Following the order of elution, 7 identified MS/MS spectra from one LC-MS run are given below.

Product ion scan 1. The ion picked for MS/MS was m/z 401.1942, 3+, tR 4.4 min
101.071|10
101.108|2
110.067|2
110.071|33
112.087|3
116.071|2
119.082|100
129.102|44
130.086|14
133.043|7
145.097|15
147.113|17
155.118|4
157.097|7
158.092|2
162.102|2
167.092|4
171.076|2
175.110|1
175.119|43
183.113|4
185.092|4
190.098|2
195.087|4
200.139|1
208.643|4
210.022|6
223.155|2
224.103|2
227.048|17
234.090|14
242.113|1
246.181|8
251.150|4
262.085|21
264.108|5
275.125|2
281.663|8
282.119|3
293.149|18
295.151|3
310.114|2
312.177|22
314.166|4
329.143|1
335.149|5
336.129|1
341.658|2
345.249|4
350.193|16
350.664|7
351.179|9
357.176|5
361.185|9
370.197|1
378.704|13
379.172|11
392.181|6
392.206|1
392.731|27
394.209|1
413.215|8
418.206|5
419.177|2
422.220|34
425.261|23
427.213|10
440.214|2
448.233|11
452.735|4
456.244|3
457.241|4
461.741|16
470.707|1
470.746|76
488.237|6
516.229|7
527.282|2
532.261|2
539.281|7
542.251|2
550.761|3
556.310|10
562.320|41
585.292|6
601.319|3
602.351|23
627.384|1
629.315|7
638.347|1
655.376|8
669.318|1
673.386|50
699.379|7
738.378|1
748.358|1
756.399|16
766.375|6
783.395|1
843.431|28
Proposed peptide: TC(+57.02)PSGHHLHR, 0.99
Formula: C49H76N20O14S; Calculated monoisotopic mass: 1200.5571 Da; From protein: Latent-transforming growth factor beta-binding protein 4 (LTBP4, Q8N2S1)
Assigned peaks:
ion	m/z
y8 2+	470.746
y1	175.119
y4	562.320
y7 2+	422.220
imm(H)	110.071
y7	843.431
y3	425.261
y2	312.177
b2	262.085
y8-H2O 2+	461.741
y5 2+	350.193
y6	756.399
a2	234.090
y6 2+	378.704
PSGH internal	379.172
y4 2+	281.663
y7-H2O 2+	413.215
PS-CO internal	157.097
PSGHH internal	516.229
PSGHHL internal	629.315
imm(C(cam))	133.043
y5	699.379
SGH-H2O internal	264.108
HL internal	251.150
y8 3+	314.166
GH internal	195.087
PS internal	185.092
GH-CO internal	167.092
y2-NH3	295.151
SGH internal	282.119
imm(R-NH3)	112.087
y9 2+	550.761
HH internal	275.125
y9-NH3 2+	542.251
HL-CO internal	223.155
PSG-H2O internal	224.103
SGHH internal	419.177
y1-NH3	158.092
PSG internal	242.113
Probable co-eluting peptide: KAGAEVVK, 2+, precursor 401.25. Ions: y1 147.113, b2 200.139, y2 246.181, y3 345.249, b5 457.241, b6 556.310, y6 602.351, b7 655.376, y7 673.386

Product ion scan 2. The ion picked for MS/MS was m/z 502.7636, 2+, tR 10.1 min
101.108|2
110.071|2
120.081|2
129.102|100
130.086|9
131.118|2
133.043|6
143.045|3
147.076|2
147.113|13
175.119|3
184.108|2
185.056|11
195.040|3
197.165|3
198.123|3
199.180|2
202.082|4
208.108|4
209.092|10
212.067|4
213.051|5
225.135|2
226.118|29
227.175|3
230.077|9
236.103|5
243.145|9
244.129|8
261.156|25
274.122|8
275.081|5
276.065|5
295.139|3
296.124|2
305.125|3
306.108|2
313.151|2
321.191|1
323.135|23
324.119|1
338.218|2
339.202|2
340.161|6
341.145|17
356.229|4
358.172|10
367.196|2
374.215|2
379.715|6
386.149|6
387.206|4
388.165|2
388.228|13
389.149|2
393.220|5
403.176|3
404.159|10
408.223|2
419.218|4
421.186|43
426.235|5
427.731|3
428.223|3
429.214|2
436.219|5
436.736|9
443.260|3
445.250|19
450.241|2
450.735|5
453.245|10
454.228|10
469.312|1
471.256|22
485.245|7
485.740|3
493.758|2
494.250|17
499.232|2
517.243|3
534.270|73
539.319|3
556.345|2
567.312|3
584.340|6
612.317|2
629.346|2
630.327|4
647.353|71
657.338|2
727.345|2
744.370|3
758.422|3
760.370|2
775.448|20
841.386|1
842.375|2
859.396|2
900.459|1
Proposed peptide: DNKILC(+57.02)NK, 0.99
Formula: C41H73N13O14S; Calculated monoisotopic mass: 1003.5121 Da; From protein: Four and a half LIM domains protein 1 (FHL1, Q13642)
Assigned peaks:
ion	m/z
y1-H2O	129.102
y4	534.270
y5	647.353
y3	421.186
y2	261.156
b4	471.256
y6	775.448
y7 2+	445.250
b3-NH3	341.145
precursor-NH3 2+	494.250
y6 2+	388.228
y1	147.113
b4-NH3	454.228
b4-H2O	453.245
y3-NH3	404.159
b3	358.172
y2-H2O	243.145
y1-NH3	130.086
b2	230.077
y7-NH3 2+	436.736
y2-NH3	244.129
LC(+57.02) internal	274.122
b3-H2O	340.161
b5	584.340
imm(C(cam))	133.043
y6-NH3 2+	379.715
b2-NH3	213.051
C(+57.02)N internal	275.081
ILC(+57.02) internal	387.206
y5-NH3	630.327
NKI internal	356.229
a2	202.082
b2-H2O	212.067
b6	744.370
y6-NH3	758.422
y3-H2O	403.176
y4-NH3	517.243
IL internal	227.175
b5-NH3	567.312
a4	443.260
b6-NH3	727.345
precursor-H2O 2+	493.758
LC(+57.02)N internal	388.165
IL-CO internal	199.180
a5	556.345
imm(K)	101.108
b7-NH3	841.386
NKIL internal	469.312

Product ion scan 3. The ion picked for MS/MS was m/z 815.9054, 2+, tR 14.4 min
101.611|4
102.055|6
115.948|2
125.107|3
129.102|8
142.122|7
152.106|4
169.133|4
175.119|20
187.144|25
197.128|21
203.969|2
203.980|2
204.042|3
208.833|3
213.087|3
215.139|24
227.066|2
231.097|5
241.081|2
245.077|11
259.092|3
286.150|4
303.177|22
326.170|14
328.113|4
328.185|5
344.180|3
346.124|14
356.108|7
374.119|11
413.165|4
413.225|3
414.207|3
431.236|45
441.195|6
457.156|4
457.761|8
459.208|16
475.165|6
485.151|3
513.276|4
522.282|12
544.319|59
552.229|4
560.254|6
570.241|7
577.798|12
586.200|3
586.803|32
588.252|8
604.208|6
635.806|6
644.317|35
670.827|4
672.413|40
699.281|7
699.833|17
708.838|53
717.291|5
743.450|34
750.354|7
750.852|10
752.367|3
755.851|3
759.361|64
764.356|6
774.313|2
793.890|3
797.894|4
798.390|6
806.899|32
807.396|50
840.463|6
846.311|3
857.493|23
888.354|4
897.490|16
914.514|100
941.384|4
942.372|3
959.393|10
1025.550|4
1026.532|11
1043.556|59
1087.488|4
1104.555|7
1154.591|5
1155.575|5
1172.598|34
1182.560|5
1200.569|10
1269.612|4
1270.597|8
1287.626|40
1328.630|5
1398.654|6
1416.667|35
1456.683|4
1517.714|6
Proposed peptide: LTEDEEGNAKLQQR, 0.99
Formula: C66H111N21O27; Calculated monoisotopic mass: 1629.7958 Da; From protein: Pyruvate dehydrogenase protein X component, mitochondrial (PDHX, O00330)
Assigned peaks:
ion	m/z
y8	914.514
y13 2+	759.361
y9	1043.556
y4	544.319
y12 2+	708.838
precursor-NH3 2+	807.396
y3	431.236
y11	1287.626
y5	672.413
y11 2+	644.317
y12	1416.667
y10	1172.598
y6	743.450
y10 2+	586.803
precursor-H2O 2+	806.899
a2	187.144
b2	215.139
y7	857.493
y2	303.177
b2-H2O	197.128
y1	175.119
y12-H2O 2+	699.833
b4	459.208
y8-NH3	897.490
TED internal	346.124
b3-H2O	326.170
y9 2+	522.282
y10-H2O 2+	577.798
EDE internal	374.119
y9-NH3	1026.532
ED internal	245.077
b9	959.393
b11	1200.569
y13-NH3 2+	750.852
b5	588.252
y8 2+	457.761
y11-NH3	1270.597
b5-H2O	570.241
EDE-H2O internal	356.108
y13-H2O 2+	750.354
b6-H2O	699.281
a5	560.254
imm(E)	102.055
TEDE internal	475.165
y11-NH3 2+	635.806
y13	1517.714
y7-NH3	840.463
b4-H2O	441.195
y12-H2O	1398.654
b12	1328.630
y10-H2O	1154.591
b6	717.291
TE internal	231.097
b11-H2O	1182.560
y10-NH3	1155.575
y2-NH3	286.150
b10	1087.488
y9-H2O 2+	513.276
y11-H2O	1269.612
TED-H2O internal	328.113
b9-H2O	941.384
b8	888.354
y9-H2O	1025.550
b13	1456.683
TE-H2O internal	213.087
y3-H2O	413.225
EE internal	259.092
b3	344.180
b9-NH3	942.372
y3-NH3	414.207
EE-H2O internal	241.081
ED-H2O internal	227.066
b7	774.313

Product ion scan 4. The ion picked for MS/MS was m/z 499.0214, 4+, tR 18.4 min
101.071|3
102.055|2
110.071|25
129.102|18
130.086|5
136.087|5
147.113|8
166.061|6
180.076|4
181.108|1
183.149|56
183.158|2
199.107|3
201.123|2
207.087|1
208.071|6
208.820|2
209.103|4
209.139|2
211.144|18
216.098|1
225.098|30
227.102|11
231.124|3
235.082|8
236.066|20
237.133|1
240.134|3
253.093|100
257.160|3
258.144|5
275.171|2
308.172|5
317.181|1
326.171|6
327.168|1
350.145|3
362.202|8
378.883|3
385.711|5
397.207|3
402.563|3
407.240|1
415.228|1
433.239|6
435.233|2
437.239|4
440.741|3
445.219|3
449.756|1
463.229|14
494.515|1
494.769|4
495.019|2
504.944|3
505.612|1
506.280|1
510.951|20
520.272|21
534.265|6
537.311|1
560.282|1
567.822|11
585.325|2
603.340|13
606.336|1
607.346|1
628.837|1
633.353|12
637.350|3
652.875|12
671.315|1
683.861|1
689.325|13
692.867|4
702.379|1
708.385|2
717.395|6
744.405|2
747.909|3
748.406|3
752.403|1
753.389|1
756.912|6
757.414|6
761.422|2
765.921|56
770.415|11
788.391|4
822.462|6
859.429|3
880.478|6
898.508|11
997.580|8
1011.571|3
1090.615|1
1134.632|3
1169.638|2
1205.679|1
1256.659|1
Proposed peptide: DHPLPEVAHVKHLSASQK, 0.99
Formula: C88H141N27O26; Calculated monoisotopic mass: 1992.0541 Da; From protein: Cytochrome c oxidase subunit 4 isoform 1, mitochondrial (COX4I1, P13073)
Assigned peaks:
ion	m/z
b2	253.093
y14 2+	765.921
PL-CO internal	183.149
a2	225.098
imm(H)	110.071
y5	520.272
y14 3+	510.951
PL internal	211.144
y1-H2O	129.102
b4	463.229
y11 2+	603.340
b6	689.325
y12 2+	652.875
y6	633.353
y10 2+	567.822
y8	898.508
PE internal	227.102
y7	770.415
b2-H2O	235.082
y3	362.202
y9	997.580
y1	147.113
y14-NH3 2+	757.414
y15 2+	822.462
y4	433.239
PEV internal	326.171
y13 2+	717.395
PEVAH internal	534.265
y14-H2O 2+	756.912
VAH internal	308.172
y1-NH3	130.086
y2-NH3	258.144
y7 2+	385.711
b7	788.391
precursor-NH3 4+	494.769
PLPE internal	437.239
AH internal	209.103
PE-CO internal	199.107
b3	350.145
b4-H2O	445.219
PEVA internal	397.207
y10	1134.632
b8	859.429
y2-H2O	257.160
y11 3+	402.563
imm(Q)	101.071
y10 3+	378.883
y13-H2O 2+	708.385
y2	275.171
HV-CO internal	209.139
LS internal	201.123
precursor-NH3 4+ isotope	495.019
imm(E)	102.055
a4	435.233
b6-H2O	671.315
b5	560.282
PLPEVA internal	607.346
HV internal	237.133
precursor-H2O 4+	494.515
y7-H2O	752.403
SQ internal	216.098
AH-CO internal	181.108
VAHV internal	407.240
y11	1205.679
y8 2+	449.756
y7-NH3	753.389
y4-H2O	415.228
y6 2+	317.181

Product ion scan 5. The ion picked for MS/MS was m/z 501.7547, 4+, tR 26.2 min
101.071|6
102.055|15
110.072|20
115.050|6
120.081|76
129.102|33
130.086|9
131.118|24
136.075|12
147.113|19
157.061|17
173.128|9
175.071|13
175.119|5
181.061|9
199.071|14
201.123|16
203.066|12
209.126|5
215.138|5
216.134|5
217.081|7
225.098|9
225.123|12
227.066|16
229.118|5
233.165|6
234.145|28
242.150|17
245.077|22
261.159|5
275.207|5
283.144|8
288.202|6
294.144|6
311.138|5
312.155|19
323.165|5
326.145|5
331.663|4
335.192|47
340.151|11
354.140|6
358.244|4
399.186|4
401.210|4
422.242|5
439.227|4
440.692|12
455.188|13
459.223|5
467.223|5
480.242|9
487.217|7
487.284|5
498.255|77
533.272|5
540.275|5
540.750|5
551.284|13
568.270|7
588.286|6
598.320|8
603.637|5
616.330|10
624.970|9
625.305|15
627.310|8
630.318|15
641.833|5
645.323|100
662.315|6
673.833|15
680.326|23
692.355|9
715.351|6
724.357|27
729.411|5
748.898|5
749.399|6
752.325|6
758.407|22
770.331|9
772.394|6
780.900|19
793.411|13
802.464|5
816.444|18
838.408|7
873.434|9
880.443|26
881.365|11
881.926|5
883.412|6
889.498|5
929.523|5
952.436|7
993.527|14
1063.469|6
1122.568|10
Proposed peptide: IQSDLTSHEISLEEM(+15.99)KK, 0.99
Formula: C84H142N22O32S; Calculated monoisotopic mass: 2002.9881 Da; From protein: Dystrophin (DMD, P11532)
Assigned peaks:
ion	m/z
y1-H2O	129.102
y12 2+	724.357
y7	880.443
y5	680.326
imm(H)	110.072
b3-NH3	312.155
y13 2+	780.900
y1	147.113
y7-CH4SO	816.444
b2	242.150
y11 2+	673.833
imm(E)	102.055
y10 2+	630.318
y8	993.527
y6	793.411
y4	551.284
TSHE internal	455.188
b2-NH3	225.123
y9	1122.568
y5-CH4SO	616.330
y1-NH3	130.086
y12-CH4SO 2+	692.355
y10-CH4SO 2+	598.320
y14 2+	838.408
y15 3+	588.286
SHE internal	354.140
y13-CH4SO 2+ isotope	749.399
y5-H2O	662.315
y12-H2O 2+	715.351
imm(Q)	101.071
y6-CH4SO	729.411
TSH internal	326.145
y13-CH4SO 2+	748.898
y8-CH4SO	929.523
y15 2+	881.926
y11-CH4SO 2+	641.833
y2	275.207
y3	422.242
y4-CH4SO	487.284
SHEI internal	467.223
y4-H2O	533.272
y3-CH4SO	358.244
LTSH internal	439.227
y5-H2O 2+	331.663
Probable co-eluting peptide: EDIFYTSK, 2+, precursor 501.74. Ions: y2 234.145, b2 245.077, y3 335.192, y4 498.255, y5 645.323, y6 758.407, y7 873.434

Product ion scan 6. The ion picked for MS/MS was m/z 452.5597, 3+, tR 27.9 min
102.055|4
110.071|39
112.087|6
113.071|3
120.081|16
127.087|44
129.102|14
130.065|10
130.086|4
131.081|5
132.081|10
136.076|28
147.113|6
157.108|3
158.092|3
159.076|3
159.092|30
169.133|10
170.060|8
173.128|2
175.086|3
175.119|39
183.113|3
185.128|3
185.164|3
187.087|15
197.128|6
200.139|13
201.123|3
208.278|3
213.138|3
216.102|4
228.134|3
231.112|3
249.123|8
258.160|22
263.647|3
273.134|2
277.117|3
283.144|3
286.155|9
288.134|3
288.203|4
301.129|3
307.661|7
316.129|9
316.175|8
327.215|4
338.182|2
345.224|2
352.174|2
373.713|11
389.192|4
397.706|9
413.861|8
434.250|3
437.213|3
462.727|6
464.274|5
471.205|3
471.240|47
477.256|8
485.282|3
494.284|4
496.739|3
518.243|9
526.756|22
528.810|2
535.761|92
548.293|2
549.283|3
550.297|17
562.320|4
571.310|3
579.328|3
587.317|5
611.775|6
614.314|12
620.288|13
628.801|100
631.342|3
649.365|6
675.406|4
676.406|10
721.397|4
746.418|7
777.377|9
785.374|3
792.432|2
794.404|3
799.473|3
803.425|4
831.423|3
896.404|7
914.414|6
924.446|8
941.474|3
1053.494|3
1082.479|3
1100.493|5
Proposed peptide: VWEFYHYRR, 0.99
Formula: C66H86N18O14; Calculated monoisotopic mass: 1354.6571 Da; From protein: NAD-dependent protein deacylase sirtuin-5, mitochondrial (SIRT5, Q9NXA8)
Assigned peaks:
ion	m/z
y8 2+	628.801
y7 2+	535.761
y6 2+	471.240
y1	175.119
imm(H)	110.071
imm(W)	159.092
imm(Y)	136.076
a2	258.160
y7-H2O 2+	526.756
imm(F)	120.081
y8-NH3 2+	620.288
y4-NH3	614.314
b2	286.155
y5 2+	397.706
WE internal	316.129
y5-NH3	777.377
y6-NH3	924.446
EF-CO internal	249.123
y3-NH3	477.256
y4 2+	316.175
y4-NH3 2+	307.661
y6-NH3 2+	462.727
imm(R-NH3)	112.087
y5-NH3 2+	389.192
imm(E)	102.055
y3	494.284
EF internal	277.117
YH internal	301.129
y7-NH3	1053.494
y1-H2O	157.108
y4	631.342
y1-NH3	158.092
WE-CO internal	288.134
y6	941.474
y5	794.404
YH-CO internal	273.134

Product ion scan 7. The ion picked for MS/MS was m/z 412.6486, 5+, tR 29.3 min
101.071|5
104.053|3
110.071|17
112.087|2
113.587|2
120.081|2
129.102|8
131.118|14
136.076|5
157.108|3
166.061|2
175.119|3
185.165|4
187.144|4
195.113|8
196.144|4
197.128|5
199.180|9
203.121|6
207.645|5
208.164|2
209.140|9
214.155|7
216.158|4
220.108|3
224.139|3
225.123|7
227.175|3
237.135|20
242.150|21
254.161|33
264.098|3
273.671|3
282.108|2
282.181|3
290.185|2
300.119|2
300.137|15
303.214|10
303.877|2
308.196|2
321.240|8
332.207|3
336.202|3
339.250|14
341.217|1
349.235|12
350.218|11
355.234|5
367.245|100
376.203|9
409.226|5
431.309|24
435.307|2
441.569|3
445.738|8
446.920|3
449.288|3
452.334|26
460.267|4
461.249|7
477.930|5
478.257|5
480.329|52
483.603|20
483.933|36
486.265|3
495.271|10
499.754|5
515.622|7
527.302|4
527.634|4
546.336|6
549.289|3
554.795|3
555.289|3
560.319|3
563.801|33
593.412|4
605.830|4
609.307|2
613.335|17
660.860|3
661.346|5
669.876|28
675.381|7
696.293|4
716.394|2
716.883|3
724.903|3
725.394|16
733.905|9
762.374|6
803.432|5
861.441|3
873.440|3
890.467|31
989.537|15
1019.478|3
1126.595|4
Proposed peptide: RPLILQLVHVSQEDKRK, 0.99
Formula: C91H159N29O25; Calculated monoisotopic mass: 2058.2062 Da; From protein: Dynamin-1-like protein (DNM1L, O00429)
Assigned peaks:
ion	m/z
b3	367.245
b4	480.329
b2	254.161
y9 2+	563.801
y7	890.467
y11 2+	669.876
a4	452.334
y3	431.309
LQ internal	242.150
b2-NH3	237.135
imm(H)	110.071
y10 2+	613.335
y12-NH3 2+	725.394
y8	989.537
a3	339.250
b3-H2O	349.235
b3-NH3	350.218
y2	303.214
y8 2+	495.271
y12 2+	733.905
LI-CO internal	199.180
y9 3+	376.203
y7 2+	445.738
y1-H2O	129.102
LQ-CO internal	214.155
y5	675.381
y4	546.336
y6	803.432
y3-NH3 2+	207.645
ILQ internal	355.234
imm(Q)	101.071
y10 3+	409.226
y9	1126.595
y13 3+ isotope	527.634
y3 2+	216.158
b5	593.412
y13 3+	527.302
b3-H2O 2+	175.119
y9-H2O 2+	554.795
VHV internal	336.202
y4 2+	273.671
y7-NH3	873.440
y9-NH3 2+	555.289
y8-H2O 2+	486.265
LVHV internal	449.288
y11 3+	446.920
y12-H2O 2+	724.903
LI internal	227.175
imm(R-NH3)	112.087
QLV internal	341.217

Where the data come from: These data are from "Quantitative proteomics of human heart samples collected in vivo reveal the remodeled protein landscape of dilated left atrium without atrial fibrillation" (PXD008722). Origin (species): Homo sapiens. The sample: material: right atrium biopsy; clinical group: mitral valve regurgitation; fraction: 6. Protease: trypsin. MS2 spectra: HCD, acquired on Q Exactive.